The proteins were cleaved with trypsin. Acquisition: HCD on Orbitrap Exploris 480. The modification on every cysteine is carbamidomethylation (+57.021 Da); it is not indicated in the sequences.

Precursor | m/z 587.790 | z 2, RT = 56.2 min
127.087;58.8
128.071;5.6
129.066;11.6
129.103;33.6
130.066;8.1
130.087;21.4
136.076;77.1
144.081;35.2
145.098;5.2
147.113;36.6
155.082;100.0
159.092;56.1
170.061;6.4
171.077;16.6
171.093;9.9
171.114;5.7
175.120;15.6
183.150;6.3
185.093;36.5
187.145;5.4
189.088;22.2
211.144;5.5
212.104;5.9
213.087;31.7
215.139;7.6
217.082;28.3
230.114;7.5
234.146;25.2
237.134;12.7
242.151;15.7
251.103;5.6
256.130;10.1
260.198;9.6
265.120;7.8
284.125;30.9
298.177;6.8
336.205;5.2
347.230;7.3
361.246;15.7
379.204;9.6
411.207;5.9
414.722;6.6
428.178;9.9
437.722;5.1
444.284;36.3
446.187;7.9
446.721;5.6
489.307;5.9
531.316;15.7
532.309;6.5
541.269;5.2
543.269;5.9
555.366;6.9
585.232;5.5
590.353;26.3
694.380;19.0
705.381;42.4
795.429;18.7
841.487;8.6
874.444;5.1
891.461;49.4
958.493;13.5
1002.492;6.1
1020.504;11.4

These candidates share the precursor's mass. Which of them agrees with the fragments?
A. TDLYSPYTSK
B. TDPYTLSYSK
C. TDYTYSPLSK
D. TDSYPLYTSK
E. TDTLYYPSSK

C = TDYTYSPLSK.

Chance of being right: 0.90
Peak identities: 147.113 (y1); 234.146 (y2); 347.230 (y3); 444.284 (y4); 531.316 (y5); 694.380 (y6); 795.429 (y7); 958.493 (y8); 217.082 (b2); 129.103 (y1-H2O); 130.087 (y1-NH3); 189.088 (a2); 298.177 (int SPL); 136.076 (Y immonium)